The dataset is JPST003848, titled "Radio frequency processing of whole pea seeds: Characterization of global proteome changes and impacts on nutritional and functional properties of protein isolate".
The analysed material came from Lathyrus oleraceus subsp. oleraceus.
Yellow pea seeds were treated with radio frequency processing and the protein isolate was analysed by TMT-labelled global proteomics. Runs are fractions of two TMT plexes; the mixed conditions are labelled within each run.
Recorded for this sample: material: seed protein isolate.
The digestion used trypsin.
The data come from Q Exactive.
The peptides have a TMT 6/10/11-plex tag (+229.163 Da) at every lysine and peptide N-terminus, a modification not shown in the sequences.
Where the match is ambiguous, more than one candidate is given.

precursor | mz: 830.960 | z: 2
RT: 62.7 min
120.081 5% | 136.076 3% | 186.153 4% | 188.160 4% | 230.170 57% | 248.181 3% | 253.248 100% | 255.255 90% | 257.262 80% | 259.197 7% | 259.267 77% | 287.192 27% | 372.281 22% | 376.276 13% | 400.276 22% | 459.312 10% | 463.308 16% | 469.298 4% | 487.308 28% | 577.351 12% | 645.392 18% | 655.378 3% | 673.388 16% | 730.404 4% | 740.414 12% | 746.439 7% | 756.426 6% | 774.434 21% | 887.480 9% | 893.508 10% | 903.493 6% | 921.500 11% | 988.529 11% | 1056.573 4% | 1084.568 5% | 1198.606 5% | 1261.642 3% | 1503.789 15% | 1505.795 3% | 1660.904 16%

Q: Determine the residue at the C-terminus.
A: Lysine, K.

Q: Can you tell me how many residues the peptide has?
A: 10 residues long.

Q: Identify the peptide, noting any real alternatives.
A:
1. GLSWTFYNSK, probability 0.99

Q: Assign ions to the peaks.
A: {"120.08": "imm F", "136.08": "imm Y", "230.17": "intact tag", "259.20": "a1", "287.19": "b1", "372.28": "a2", "376.28": "y1", "400.28": "b2", "459.31": "a3", "463.31": "y2", "469.30": "b3-H2O", "487.31": "b3", "577.35": "y3", "645.39": "a4", "655.38": "b4-H2O", "673.39": "b4", "740.41": "y4", "746.44": "a5", "756.43": "b5-H2O", "774.43": "b5", "887.48": "y5", "893.51": "a6", "903.49": "b6-H2O", "921.50": "b6", "988.53": "y6", "1056.57": "a7", "1084.57": "b7", "1198.61": "b8", "1261.64": "y8", "1660.90": "parent"}

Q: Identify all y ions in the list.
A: y1, y2, y3, y4, y5, y6 and y8.

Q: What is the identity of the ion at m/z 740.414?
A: m/z 740.414 = y4; the last 4 residues (YNSK), charge 1+.

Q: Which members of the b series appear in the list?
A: b1, b2, b3, b4, b5, b6, b7 and b8.

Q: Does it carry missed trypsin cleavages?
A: There are none.